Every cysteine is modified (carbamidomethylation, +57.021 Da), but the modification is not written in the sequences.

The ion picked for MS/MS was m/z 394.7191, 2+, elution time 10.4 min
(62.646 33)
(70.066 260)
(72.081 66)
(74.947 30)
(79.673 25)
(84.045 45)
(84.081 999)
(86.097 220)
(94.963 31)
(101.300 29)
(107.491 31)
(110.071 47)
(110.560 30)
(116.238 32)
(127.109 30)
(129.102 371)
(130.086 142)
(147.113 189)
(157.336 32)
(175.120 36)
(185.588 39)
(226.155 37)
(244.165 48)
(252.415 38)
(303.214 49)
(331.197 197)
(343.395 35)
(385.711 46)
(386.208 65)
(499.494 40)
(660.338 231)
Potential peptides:
- KPTMPSK | 90%
Modifications: none | Molecular formula: C34H61N9O10S | Theoretical neutral mass: 787.4262 Da | Error: -3.2 ppm | Explained intensity: 72% | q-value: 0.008 | Protein: TOM70 (MEDL_47691, A0A8S3TN41) | Residues: 169-175 | Protein's organism: Mytilus edulis | Residues whose order the peaks leave open: T3-M4, P5-S6
Fragment annotation:
70.07 Imm-P
84.08 Imm-K-NH3
129.10 y(1)-H2O
130.09 y(1)-NH3
147.11 y(1)
226.16 b(2)
331.20 y(3)
385.71 precursor-H2O 2+
386.21 precursor-NH3 2+
660.34 y(6)

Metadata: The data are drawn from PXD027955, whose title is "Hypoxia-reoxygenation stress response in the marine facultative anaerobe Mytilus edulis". Sample: Mytilus edulis. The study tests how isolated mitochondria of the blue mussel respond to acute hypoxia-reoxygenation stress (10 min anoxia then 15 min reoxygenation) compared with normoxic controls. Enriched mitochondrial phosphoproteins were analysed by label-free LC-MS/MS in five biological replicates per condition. The peptides come from proteins digested with trypsin. Tandem mass spectra were obtained on Q Exactive.